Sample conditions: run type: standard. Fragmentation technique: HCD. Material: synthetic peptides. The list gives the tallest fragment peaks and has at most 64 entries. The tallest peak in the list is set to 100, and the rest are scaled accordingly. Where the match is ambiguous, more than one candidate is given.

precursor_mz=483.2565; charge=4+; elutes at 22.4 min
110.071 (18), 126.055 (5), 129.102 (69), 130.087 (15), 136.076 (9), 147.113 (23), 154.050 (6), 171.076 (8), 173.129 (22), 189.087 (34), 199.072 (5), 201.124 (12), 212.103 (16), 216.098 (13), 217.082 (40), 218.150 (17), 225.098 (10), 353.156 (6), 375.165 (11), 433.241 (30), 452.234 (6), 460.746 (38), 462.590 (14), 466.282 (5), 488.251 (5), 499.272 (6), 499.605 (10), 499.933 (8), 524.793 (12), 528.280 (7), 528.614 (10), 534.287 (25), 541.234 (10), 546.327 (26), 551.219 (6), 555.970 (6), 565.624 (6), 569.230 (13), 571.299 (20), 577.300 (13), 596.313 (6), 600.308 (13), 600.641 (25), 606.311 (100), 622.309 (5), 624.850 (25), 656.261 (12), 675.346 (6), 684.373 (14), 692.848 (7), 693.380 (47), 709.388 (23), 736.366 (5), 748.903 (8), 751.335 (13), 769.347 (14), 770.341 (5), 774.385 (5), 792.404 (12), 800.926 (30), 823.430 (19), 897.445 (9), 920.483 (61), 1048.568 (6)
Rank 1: ISESQHSLKPNYLSQAK - confident
Molecular formula: C84H136N24O28
Precursor neutral mass: 1928.997 Da
Residues whose order the peaks leave open: S4-Q5, S14-Q15
Identified fragments: 147.113 = y1+; 218.150 = y2+; 433.241 = y4+; 546.327 = y5+; 709.388 = y6+; 823.430 = y7+; 920.483 = y8+; 460.746 = y8++; 524.793 = y9++; 624.850 = y11++; 693.380 = y12++; 462.590 = y12+++; 800.926 = y14++; 534.287 = y14+++; 577.300 = y15+++; 606.311 = y16+++; 201.124 = b2+; 769.347 = b7+; 692.848 = b12++; 499.933 = b13+++; 129.102 = y1-H2O+; 130.087 = y1-NH3+; 452.234 = y8-NH3++; 684.373 = y12-H2O++; 748.903 = y13-NH3++; 751.335 = b7-H2O+; 173.129 = a2+; 189.087 = int. SE-CO; 199.072 = int. SE-H2O; 212.103 = int. PN; 216.098 = int. SQ; 217.082 = int. SE; 225.098 = int. HS; 353.156 = int. SQH; 375.165 = int. PNY; 488.251 = int. PNYL; 110.071 = imm(H); 136.076 = imm(Y)